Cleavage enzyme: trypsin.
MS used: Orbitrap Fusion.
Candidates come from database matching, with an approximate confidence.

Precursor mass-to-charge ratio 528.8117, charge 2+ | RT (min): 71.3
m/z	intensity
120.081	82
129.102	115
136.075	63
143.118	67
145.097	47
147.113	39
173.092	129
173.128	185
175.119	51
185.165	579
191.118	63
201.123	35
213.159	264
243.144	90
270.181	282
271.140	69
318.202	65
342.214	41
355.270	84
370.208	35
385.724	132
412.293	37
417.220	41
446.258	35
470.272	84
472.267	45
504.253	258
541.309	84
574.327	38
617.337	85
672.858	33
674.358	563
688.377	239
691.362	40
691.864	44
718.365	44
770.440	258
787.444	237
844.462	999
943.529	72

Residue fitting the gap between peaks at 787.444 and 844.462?
The residue mass of glycine (G) is 57.021, which matches the gap of 57.018.

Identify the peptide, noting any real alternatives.
IVGLGISNQR (prob. 0.99)

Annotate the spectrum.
{"y1+": 175.119, "y3+": 417.220, "y4+": 504.253, "y5+": 617.337, "y6+": 674.358, "y7+": 787.444, "y8+": 844.462, "y9+": 943.529, "y9++": 472.267, "b2+": 213.159, "b3+": 270.181, "a2+": 185.165, "int. IS-CO": 173.128, "int. IS": 201.123}
Another precursor seems to contribute: GGGVVFAPTPR [z=2] - b4+ 271.140, b5+ 370.208, y4+ 470.272, y5+ 541.309, y6+ 688.377